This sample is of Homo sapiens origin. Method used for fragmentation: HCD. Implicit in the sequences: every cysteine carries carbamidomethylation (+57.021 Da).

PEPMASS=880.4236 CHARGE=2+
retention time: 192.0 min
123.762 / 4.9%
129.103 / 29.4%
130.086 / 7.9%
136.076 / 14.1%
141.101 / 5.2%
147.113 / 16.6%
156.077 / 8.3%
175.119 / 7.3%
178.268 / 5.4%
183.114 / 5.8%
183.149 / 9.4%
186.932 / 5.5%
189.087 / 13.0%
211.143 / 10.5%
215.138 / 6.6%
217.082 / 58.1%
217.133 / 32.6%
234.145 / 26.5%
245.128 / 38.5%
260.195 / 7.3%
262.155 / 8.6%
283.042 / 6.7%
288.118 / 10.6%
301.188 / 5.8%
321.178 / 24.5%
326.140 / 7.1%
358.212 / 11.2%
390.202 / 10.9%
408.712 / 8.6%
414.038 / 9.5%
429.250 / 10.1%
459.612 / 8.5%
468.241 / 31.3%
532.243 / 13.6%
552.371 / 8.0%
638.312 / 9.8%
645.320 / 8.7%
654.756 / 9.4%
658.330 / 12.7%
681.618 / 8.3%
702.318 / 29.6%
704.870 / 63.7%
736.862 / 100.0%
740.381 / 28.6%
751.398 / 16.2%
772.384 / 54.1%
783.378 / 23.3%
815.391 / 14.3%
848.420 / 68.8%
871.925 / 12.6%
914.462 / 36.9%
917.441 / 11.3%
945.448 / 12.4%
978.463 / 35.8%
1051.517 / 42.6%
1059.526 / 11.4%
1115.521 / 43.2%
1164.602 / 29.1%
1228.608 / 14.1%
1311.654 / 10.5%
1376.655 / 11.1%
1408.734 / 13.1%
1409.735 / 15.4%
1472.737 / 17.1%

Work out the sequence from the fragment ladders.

The uncharged mass of the precursor at m/z 880.4236 (2+) is 1758.833 Da.

y series, read from the C-terminus, beginning at water plus a proton (19.018):
y1 147.113: +128.095 = K
y2 234.145: +87.032 = S
y3 321.178: +87.033 = S
y4 468.241: +147.063 = F
y6 702.318: +234.077 = a gap (could be M(+15.99) + S, in either order)
y7 815.391: +113.073 = L/I
y8 978.463: +163.072 = Y
y9 1115.521: +137.058 = H
y10 1228.608: +113.087 = L/I
y12 1472.737: +244.129 = a gap (could be F + P, or L/I + M, in either order)
Intact peptide (MH+) less the final y ion: 287.10 = an unassigned stretch

We read the b series from the N-terminus, starting from a proton (1.007):
b2 217.082: +216.075 = a gap (could be D + T, or E + S, in either order)
b3 288.118: +71.036 = A
b5 532.243: +244.125 = a gap (could be F + P, or L/I + M, in either order)
b6 645.320: +113.077 = L/I
b8 945.448: +300.128 = a gap (could be H + Y, or N + W, in either order)

So far the sequence reads {216.075}A{244.125}LHYL{234.077}FSSK, with masses in place of the unread parts. Each L may be isoleucine.

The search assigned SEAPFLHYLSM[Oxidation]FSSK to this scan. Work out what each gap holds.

216.075 Da is SE, whose residues add up to 216.075.
244.125 Da is PF, whose residues add up to 244.121.
234.077 Da is SM[Oxidation], whose residues add up to 234.067.
The whole peptide comes to 1758.829 Da, against 1758.833 measured.

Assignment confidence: 99%
Peaks accounted for: 129.103 [y1-H2O], 130.086 [y1-NH3], 136.076 [Imm-Y], 147.113 [y1], 189.087 [a2], 217.082 [b2], 217.133 [internal PF-CO], 234.145 [y2], 245.128 [internal PF], 288.118 [b3], 321.178 [y3], 358.212 [internal PFL], 429.250 [internal APFL], 468.241 [y4], 532.243 [b5], 638.312 [y6-CH4SO], 645.320 [b6], 702.318 [y6], 704.870 [y12-CH4SO²⁺], 736.862 [y12²⁺], 751.398 [y7-CH4SO], 772.384 [y13²⁺], 815.391 [y7], 848.420 [parent-CH4SO²⁺], 914.462 [y8-CH4SO], 945.448 [b8], 978.463 [y8], 1051.517 [y9-CH4SO], 1115.521 [y9], 1164.602 [y10-CH4SO], 1228.608 [y10], 1408.734 [y12-CH4SO], 1409.735 [y12-CH4SO isotope], 1472.737 [y12]